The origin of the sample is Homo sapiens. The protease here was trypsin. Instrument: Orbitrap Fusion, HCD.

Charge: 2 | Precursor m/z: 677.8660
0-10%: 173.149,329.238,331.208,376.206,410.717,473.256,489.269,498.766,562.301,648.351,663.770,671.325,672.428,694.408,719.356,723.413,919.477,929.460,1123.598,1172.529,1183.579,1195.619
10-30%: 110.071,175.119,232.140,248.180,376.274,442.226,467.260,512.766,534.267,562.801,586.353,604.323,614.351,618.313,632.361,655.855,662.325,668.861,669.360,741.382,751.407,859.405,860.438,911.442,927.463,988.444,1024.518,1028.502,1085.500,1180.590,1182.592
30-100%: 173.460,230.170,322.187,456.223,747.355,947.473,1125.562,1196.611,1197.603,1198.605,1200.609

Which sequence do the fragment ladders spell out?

The neutral mass calculated from the precursor m/z 677.8660 and charge 2+ is 1353.717 Da.

y-ion ladder, read starting at the C-terminus, from H2O plus a proton (19.018):
y1 175.119: +156.101 = R
y2 232.140: +57.021 = G
y3 331.208: +99.068 = V
y5 604.323: +273.115 = a gap that could be C(+57.02) + L/I, or S + W
y6 741.382: +137.059 = H
y7 927.463: +186.081 = W
y8 1028.502: +101.039 = T
MH+ - last y ion: 326.22 = P with the terminal +229.16

b ions, from the N-terminus, starting at a proton (1.007):
b? 614.351: +613.344 = an unresolved gap
b? 751.407: +137.056 = H
b? 911.442: +160.035 = C(+57.02)
b? 1024.518: +113.076 = L/I
b? 1123.598: +99.080 = V
Remaining mass between the last b ion and MH+ - H2O: 213.12 = a gap that could be G + R, or N + V

Matched peptide: [TMT6plex]-PTWHC[Carbamidomethyl]IVGR. Calculated mass: 1353.718 Da. The masses do not tell L from I, so that choice is not read from the ladders.

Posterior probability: 99%
Fragment matches: 110.071 is H immonium, 175.119 is y1, 230.170 is tag ion, 232.140 is y2, 331.208 is y3, 376.206 is b4++, 456.223 is b5++, 512.766 is b6++, 562.301 is b7++, 586.353 is a3, 604.323 is y5, 614.351 is b3, 668.861 is precursor-H2O++, 669.360 is precursor-NH3++, 723.413 is a4, 741.382 is y6, 751.407 is b4, 911.442 is b5, 927.463 is y7, 1024.518 is b6, 1028.502 is y8, 1123.598 is b7